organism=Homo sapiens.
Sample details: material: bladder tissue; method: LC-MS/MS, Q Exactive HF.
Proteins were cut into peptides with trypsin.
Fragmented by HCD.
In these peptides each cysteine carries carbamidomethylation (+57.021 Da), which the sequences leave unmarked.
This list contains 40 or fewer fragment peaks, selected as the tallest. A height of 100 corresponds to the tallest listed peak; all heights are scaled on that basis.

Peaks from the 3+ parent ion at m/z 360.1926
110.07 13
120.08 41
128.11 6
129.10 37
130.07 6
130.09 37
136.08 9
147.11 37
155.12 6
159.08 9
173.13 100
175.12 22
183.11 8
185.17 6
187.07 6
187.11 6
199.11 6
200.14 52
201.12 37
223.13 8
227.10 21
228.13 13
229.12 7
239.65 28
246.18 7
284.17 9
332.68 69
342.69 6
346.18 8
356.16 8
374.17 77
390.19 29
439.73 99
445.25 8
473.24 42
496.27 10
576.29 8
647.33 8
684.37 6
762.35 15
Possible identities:
1. SLVDADRFR 0.99
Modified residues: none; Molecular formula: C46H75N15O15; Calculated mass: 1077.5567 Da; Error: -0.7 ppm; Intensity explained: 53%; Bonds covered: 6 of 8; Observed mass: 1077.556 Da
Identified fragments: 173.13 a2, 439.73 y7^2+, 332.68 y5^2+, 120.08 immonium F, 201.12 b2, 390.19 y6^2+, 239.65 y3^2+, 175.12 y1, 762.35 y6-17, 496.27 y8^2+, 159.08 internal-DA-28, 183.11 b2-18, 576.29 y4-17, 647.33 y5-17, 187.07 internal-DA